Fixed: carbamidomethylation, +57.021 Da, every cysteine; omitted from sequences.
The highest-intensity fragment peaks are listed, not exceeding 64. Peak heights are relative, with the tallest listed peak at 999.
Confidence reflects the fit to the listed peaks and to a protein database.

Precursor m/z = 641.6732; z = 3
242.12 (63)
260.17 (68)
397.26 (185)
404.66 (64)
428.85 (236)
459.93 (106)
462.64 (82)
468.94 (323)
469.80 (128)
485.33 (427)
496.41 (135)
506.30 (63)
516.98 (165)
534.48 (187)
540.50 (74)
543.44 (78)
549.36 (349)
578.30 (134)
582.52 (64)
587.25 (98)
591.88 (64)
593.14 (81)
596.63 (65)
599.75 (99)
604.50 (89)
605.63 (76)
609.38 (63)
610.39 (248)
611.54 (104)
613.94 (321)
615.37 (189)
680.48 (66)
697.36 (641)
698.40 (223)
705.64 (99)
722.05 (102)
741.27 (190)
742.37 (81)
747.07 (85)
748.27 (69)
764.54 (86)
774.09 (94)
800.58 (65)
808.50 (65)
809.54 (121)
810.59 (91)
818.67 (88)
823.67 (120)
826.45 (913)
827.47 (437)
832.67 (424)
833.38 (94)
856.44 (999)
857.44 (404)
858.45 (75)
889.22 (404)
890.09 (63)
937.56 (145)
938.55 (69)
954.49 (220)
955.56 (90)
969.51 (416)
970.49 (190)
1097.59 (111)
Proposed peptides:
#1 LRPQT[-18.0106]YDLQESNVHLK	65%
#2 LRPQTYD[-18.0106]LQESNVHLK	15%
#3 none of these	20%
Precursor neutral mass: 1921.998 Da
Assigned peaks (best match):
260.17,y2
397.26,y3
428.85,b7^2+
468.94,y8-H2O^2+
485.33,b8^2+
496.41,y4
534.48,y9^2+
540.50,b9-H2O^2+
549.36,b9^2+
578.30,b5
591.88,y10^2+
593.14,b15^3+
610.39,y5
611.54,y5 isotope
613.94,b10^2+
697.36,y6
698.40,y6 isotope
741.27,b6
742.37,b6 isotope
808.50,y7-H2O
826.45,y7
832.67,b14^2+
856.44,b7
857.44,b7 isotope
889.22,b15^2+
954.49,y8
955.56,y8 isotope
969.51,b8
970.49,b8 isotope
1097.59,b9

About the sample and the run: Species listed for the study: Mus musculus and Rattus norvegicus. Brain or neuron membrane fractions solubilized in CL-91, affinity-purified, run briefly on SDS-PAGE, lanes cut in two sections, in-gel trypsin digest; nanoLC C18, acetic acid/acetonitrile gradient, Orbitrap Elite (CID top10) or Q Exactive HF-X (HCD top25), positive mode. The sample: material: brain membrane fraction; treatment: affinity purification with anti-TAFA2; method: Orbitrap Elite, CID top10. Proteolysis was carried out with trypsin. Note that fragmentation was by CID. Fragment masses are of low resolution, good to about 0.5 m/z.